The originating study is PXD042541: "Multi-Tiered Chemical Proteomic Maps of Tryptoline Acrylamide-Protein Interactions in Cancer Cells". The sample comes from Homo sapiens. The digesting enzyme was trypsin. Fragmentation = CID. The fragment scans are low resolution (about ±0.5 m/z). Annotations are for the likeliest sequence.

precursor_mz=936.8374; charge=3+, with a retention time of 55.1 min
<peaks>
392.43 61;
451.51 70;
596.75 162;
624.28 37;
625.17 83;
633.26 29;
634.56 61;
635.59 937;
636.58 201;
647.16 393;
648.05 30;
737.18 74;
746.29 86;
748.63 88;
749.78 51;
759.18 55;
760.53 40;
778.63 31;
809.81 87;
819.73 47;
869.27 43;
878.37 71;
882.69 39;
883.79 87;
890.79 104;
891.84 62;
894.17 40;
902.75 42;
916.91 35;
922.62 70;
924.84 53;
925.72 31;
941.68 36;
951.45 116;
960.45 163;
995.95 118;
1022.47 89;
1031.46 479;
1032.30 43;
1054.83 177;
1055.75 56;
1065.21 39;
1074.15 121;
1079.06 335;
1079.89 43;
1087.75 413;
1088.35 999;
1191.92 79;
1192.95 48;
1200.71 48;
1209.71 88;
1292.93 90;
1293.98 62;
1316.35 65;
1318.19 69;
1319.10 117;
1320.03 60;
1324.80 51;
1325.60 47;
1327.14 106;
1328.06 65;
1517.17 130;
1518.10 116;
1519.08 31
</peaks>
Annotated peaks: [(392.43, "b1"), (451.51, "y1"), (596.75, "b8++"), (635.59, "y3"), (636.58, "y3 isotope"), (647.16, "b9++"), (737.18, "b11-H2O++"), (746.29, "b11++"), (748.63, "y4"), (749.78, "y4 isotope"), (759.18, "y12++"), (760.53, "b5-H2O"), (778.63, "b5"), (809.81, "y13++"), (819.73, "y5"), (869.27, "y14-H2O++"), (878.37, "y14++"), (890.79, "y6"), (891.84, "y6 isotope"), (902.75, "b14++"), (941.68, "b6"), (951.45, "b15-H2O++"), (960.45, "b15++"), (995.95, "b16++"), (1022.47, "b17-H2O++"), (1031.46, "b17++"), (1054.83, "b7"), (1055.75, "b7 isotope"), (1087.75, "b18++"), (1191.92, "b8"), (1192.95, "b8 isotope"), (1292.93, "b9"), (1293.98, "b9 isotope"), (1319.10, "y10"), (1320.03, "y10 isotope"), (1517.17, "y12"), (1518.10, "y12 isotope")]
Proposed sequence: [+304.2071]-SPSTTYLHTPTPSEDAAIPSK[+304.2071]
Probability: 0.99
Runners-up: -
PTMs: a TMTpro tag on the N-terminus and a TMTpro tag on K21
Matched intensity: 65%
Cleavages seen: 13 of 20
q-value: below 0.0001